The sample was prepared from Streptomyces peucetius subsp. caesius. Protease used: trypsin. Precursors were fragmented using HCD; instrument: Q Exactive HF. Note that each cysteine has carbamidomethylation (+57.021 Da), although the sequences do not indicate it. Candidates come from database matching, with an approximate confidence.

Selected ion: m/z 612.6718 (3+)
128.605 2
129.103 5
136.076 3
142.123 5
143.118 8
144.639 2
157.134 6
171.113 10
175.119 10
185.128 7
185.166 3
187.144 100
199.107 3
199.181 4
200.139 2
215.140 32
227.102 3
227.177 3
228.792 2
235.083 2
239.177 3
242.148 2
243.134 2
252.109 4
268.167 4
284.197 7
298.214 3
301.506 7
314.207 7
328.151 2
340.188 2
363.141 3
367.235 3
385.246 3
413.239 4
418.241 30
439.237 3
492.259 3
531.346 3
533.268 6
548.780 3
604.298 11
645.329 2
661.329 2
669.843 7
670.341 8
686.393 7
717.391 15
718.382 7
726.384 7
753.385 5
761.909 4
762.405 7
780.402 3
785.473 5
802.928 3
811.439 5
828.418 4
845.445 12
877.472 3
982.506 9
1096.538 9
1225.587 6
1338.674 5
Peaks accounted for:
- 143.118: int(VA-CO)
- 157.134: int(AI-CO)
- 171.113: int(VA)
- 175.119: y1
- 185.128: int(AI)
- 187.144: a2
- 199.181: int(IL-CO)
- 215.140: b2
- 227.177: int(IL)
- 242.148: int(QL)
- 243.134: int(LE)
- 252.109: int(NH)
- 284.197: int(IVA)
- 298.214: int(AIL)
- 314.207: b3
- 367.235: b4-H2O
- 385.246: b4
- 418.241: y4
- 533.268: y5
- 548.780: y10^2
- 604.298: y6
- 661.329: y12-NH3^2
- 669.843: y12^2
- 670.341: y12^2+i
- 717.391: y7
- 726.384: y13^2
- 753.385: y14-NH3^2
- 761.909: y14^2
- 762.405: y14^2+i
- 802.928: y15-NH3^2
- 811.439: y15^2
- 828.418: y8-NH3
- 845.445: y8
- 982.506: y9
- 1096.538: y10
- 1225.587: y11
- 1338.674: y12
Best hit: TIVAILENHQLADGSVR (0.99)
Modifications: none
Precursor mass error: +1.9 ppm
Matched intensity: 80%
Bonds covered: 13 of 16
Protein: Serine--tRNA ligase (serS, A0ABY6I898)
Protein's organism: Streptomyces peucetius
Measured neutral mass: 1834.994 Da